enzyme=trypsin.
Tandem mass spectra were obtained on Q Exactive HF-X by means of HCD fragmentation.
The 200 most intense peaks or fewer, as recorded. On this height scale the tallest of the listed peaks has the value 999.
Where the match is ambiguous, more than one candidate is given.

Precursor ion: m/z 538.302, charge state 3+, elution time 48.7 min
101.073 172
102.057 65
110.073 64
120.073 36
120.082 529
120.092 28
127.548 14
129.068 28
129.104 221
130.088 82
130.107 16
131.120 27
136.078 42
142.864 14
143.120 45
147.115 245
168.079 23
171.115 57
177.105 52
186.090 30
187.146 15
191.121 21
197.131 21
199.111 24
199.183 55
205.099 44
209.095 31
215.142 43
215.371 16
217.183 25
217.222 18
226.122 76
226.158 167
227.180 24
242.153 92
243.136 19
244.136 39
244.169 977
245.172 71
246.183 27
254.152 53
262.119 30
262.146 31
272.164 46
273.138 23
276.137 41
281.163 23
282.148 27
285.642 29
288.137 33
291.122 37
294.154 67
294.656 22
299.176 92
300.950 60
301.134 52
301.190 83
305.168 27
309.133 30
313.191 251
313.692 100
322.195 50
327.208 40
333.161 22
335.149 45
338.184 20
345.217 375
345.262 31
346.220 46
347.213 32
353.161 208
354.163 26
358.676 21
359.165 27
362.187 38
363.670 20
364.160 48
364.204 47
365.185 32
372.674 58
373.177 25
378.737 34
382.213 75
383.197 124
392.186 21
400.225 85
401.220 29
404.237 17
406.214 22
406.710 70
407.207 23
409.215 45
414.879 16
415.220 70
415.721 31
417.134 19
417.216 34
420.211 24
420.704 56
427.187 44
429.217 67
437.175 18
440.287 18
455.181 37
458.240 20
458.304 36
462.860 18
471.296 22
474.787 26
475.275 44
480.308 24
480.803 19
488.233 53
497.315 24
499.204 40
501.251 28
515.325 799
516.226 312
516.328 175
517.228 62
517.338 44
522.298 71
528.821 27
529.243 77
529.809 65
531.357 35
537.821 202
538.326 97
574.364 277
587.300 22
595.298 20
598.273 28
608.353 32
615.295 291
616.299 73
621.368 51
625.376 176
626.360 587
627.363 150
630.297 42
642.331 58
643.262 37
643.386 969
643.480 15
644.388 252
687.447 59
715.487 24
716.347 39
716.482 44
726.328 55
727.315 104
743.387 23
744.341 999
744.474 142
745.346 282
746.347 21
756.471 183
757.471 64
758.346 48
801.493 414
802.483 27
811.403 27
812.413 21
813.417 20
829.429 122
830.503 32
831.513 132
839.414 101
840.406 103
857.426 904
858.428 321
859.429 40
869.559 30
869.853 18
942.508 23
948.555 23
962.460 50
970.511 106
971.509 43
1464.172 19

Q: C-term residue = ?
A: Lysine [K].

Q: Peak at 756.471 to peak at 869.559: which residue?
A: For a gap of 113.088, the match is leucine or isoleucine (L/I), with residue mass 113.084.

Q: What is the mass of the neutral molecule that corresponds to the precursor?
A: A neutral mass of 1611.884 Da follows from (m/z − 1.00728) × 3.

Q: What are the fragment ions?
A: 147.115 [y(1) +K]; 244.169 [y(2) +P]; 345.217 [y(3) +T]; 458.304 [y(4) +I]; 515.325 [y(5) +G]; 643.386 [y(6) +Q]; 322.195 [y(6) 2+]; 756.471 [y(7) +I]; 378.737 [y(7) 2+]; 869.559 [y(8) +L]; 353.161 [b(3) +NTH]; 516.226 [b(4) +Y]; 615.295 [b(5) +V]; 744.341 [b(6) +E]; 372.674 [b(6) 2+]; 857.426 [b(7) +L]; 429.217 [b(7) 2+]; 970.511 [b(8) +I]; 129.104 [y(1)-H2O]; 130.088 [y(1)-NH3]; 226.158 [y(2)-H2O]; 327.208 [y(3)-H2O]; 440.287 [y(4)-H2O]; 497.315 [y(5)-H2O]; 625.376 [y(6)-H2O]; 626.360 [y(6)-NH3]; 313.191 [y(6)-H2O 2+]; 335.149 [b(3)-H2O]; 168.079 [b(3)-H2O 2+]; 499.204 [b(4)-NH3]; 598.273 [b(5)-NH3]; 726.328 [b(6)-H2O]; 727.315 [b(6)-NH3]; 363.670 [b(6)-H2O 2+]; 364.160 [b(6)-NH3 2+]; 839.414 [b(7)-H2O]; 840.406 [b(7)-NH3]; 420.211 [b(7)-H2O 2+]; 420.704 [b(7)-NH3 2+]; 488.233 [a(4)]; 587.300 [a(5)]; 716.347 [a(6)]; 829.429 [a(7)]; 143.120 [internal GI-CO]; 171.115 [internal GI]; 186.090 [internal QG]; 187.146 [internal IT-CO]; 197.131 [internal IT-H2O]; 199.111 [internal TP]; 199.183 [internal LI-CO]; 215.142 [internal IT]; 227.180 [internal LI]; 242.153 [internal IQ]; 243.136 [internal EL]; 254.152 [internal GIT-H2O]; 272.164 [internal GIT]; 273.138 [internal HY-CO]; 299.176 [internal IQG]; 301.134 [internal HY]; 392.186 [internal YVE]; 400.225 [internal QGIT]; 501.251 [internal THYV]; 101.073 [immonium Q]; 102.057 [immonium E]; 110.073 [immonium H]; 136.078 [immonium Y]; 130.107 [y(1)-H2O M+1]; 245.172 [y(2) M+1]; 313.692 [y(6)-H2O 2+ M+1]; 346.220 [y(3) M+1]; 354.163 [b(3) M+1]; 373.177 [b(6) 2+ M+1]; 516.328 [y(5) M+1]; 517.228 [b(4) M+1]; 616.299 [b(5) M+1]; 627.363 [y(6)-NH3 M+1]; 644.388 [y(6) M+1]; 745.346 [b(6) M+1]; 746.347 [b(6) M+2]; 757.471 [y(7) M+1]; 858.428 [b(7) M+1]; 859.429 [b(7) M+2]; 971.509 [b(8) M+1]

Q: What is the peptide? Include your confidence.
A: NTHYVELIQGITPK [almost certain]
Probably mixed in: AGFGGIGGTLVK (2+, m/z 538.82): 129.068 [b(2)]; 246.183 [y(2)]; 276.137 [b(3)]; 333.161 [b(4)]; 517.338 [y(5)]; 574.364 [y(6)]; 687.447 [y(7)]; 744.474 [y(8)]; 801.493 [y(9)]